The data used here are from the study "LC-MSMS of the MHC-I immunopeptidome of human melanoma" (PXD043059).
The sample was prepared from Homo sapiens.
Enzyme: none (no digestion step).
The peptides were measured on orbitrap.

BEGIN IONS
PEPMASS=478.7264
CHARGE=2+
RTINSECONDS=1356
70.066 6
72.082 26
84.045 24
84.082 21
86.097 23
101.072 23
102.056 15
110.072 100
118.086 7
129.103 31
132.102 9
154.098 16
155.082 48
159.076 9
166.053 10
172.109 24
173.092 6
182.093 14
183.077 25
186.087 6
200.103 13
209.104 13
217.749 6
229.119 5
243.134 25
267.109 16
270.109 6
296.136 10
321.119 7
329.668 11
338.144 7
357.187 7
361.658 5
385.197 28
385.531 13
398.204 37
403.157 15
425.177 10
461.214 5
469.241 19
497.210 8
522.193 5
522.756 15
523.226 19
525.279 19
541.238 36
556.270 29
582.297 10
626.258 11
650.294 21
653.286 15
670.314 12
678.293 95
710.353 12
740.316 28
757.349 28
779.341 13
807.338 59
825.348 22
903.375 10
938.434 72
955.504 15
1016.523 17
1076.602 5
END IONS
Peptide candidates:
- QASNSAHEL: firm
Theoretical neutral mass: 955.4359 Da
Share of listed intensity explained: 58%
Cleavages seen: 6 of 8
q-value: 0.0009
Species: Homo sapiens
Fragment assignments:
132.102 → y1
398.204 → y3
469.241 → y4
556.270 → y5
670.314 → y6
757.349 → y7
200.103 → b2
825.348 → b8
243.134 → y2-H2O
653.286 → y6-NH3
740.316 → y7-NH3
182.093 → b2-H2O
183.077 → b2-NH3
270.109 → b3-NH3
541.238 → b6-H2O
678.293 → b7-H2O
807.338 → b8-H2O
101.072 → a1
172.109 → a2
159.076 → AS internal
209.104 → AH internal
267.109 → HE internal
296.136 → SAH internal
338.144 → AHE internal
425.177 → SAHE internal
84.045 → imm E-H2O
86.097 → imm L/I
102.056 → imm E
110.072 → imm H